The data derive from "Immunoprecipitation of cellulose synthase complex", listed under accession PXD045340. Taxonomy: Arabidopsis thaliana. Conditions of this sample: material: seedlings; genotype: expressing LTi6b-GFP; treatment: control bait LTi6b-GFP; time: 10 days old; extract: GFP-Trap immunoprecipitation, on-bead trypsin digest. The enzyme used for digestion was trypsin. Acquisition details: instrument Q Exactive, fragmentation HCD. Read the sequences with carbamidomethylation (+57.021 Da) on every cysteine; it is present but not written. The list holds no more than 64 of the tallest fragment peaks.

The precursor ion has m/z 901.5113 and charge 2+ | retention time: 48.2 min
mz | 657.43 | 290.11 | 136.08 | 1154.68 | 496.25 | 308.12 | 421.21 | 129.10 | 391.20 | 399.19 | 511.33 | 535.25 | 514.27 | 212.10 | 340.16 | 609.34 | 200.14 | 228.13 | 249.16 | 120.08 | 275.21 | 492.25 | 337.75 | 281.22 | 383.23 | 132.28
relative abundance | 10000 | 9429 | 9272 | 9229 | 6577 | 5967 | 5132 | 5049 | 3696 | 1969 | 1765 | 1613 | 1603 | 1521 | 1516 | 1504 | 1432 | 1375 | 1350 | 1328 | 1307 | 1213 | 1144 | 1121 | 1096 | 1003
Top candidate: [Carbamyl]-TYLNLPSDVVPATLKK
Conf.: low
Runners-up: -
Precursor neutral mass: 1801.008 Da
Annotated peaks: 129.10 y_1-H2O; 136.08 Y immonium; 200.14 LN-CO internal; 228.13 LN internal; 275.21 y_2; 290.11 b_2-H2O; 308.12 b_2; 383.23 PATL internal; 391.20 YLN internal; 399.19 PSDV internal; 421.21 b_3; 511.33 PATLK internal; 535.25 b_4; 657.43 y_6; 1154.68 y_11